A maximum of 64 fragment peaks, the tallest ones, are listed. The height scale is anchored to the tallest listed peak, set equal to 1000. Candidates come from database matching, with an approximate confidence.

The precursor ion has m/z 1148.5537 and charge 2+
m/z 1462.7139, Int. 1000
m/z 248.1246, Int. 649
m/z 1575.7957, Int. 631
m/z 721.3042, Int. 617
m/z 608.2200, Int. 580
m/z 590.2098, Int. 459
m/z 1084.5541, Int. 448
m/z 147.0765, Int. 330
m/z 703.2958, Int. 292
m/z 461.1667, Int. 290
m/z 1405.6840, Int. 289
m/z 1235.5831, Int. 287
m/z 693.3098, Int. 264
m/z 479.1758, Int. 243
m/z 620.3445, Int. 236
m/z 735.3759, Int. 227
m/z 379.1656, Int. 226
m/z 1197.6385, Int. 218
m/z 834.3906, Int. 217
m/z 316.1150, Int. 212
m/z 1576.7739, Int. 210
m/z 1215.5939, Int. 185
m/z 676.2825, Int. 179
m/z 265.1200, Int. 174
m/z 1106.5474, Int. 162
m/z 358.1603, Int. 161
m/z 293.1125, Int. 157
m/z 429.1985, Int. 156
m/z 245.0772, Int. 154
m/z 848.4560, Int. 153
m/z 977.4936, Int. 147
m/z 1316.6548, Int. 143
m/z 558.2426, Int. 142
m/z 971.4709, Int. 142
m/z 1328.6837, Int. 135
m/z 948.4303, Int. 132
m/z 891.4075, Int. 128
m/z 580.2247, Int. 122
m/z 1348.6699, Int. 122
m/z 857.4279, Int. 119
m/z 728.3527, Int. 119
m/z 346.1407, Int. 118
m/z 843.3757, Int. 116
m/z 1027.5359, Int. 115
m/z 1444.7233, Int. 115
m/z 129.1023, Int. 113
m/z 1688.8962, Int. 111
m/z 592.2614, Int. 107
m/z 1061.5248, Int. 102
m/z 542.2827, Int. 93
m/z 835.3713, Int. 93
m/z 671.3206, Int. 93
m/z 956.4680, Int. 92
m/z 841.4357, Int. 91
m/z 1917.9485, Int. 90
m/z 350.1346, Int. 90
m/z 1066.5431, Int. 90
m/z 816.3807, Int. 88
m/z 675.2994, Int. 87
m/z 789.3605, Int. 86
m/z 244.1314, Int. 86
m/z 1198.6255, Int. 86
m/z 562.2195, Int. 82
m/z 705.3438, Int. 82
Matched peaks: 147.0765 is y1 | 248.1246 is y2 | 379.1656 is y3 | 620.3445 is y5 | 735.3759 is y6 | 848.4560 is y7 | 977.4936 is y8 | 1106.5474 is y9 | 1235.5831 is y10 | 1348.6699 is y11 | 1405.6840 is y12 | 1462.7139 is y13 | 1575.7957 is y14 | 1688.8962 is y15 | 293.1125 is b2 | 479.1758 is b4 | 608.2200 is b5 | 721.3042 is b6 | 834.3906 is b7 | 891.4075 is b8 | 948.4303 is b9 | 1061.5248 is b10 | 1917.9485 is b17 | 346.1407 is b3-H2O | 461.1667 is b4-H2O | 590.2098 is b5-H2O | 703.2958 is b6-H2O | 816.3807 is b7-H2O | 265.1200 is a2 | 580.2247 is a5 | 693.3098 is a6 | 244.1314 is int DK | 245.0772 is int DE | 316.1150 is int ADE | 350.1346 is int YAD | 358.1603 is int DEI | 429.1985 is int ADEI
Proposed sequence: EYADEILGGLEEELDKIMTQ (99%)
PTMs: none; Molecular formula: C99H158N22O38S; Calculated monoisotopic mass: 2295.0828 Da; Mass error: +4.4 ppm; Matched intensity: 73%; Backbone bonds with an ion: 16 of 19; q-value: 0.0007; Source protein: ATPase (SAMN02745219_02880, A0A1M6KGH9); Specificity: one end was not made by the enzyme; Stretches of unproven order: E1-Y2, A3-D4, K16-I17

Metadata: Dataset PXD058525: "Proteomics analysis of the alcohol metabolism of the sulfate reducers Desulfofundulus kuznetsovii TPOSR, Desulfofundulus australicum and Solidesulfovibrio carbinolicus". Sample details: organism: Desulfofundulus kuznetsovii; strain: TPOSR; material: cells; genotype: wild type; treatment: electron donor: butanol; dose: 5 mM; medium: sulfate basal medium with cobalt and vitamin B12; time: mid-exponential phase; setting: 55 °C. Protease: trypsin. Mass spectrometer Orbitrap Exploris 480, fragmentation HCD.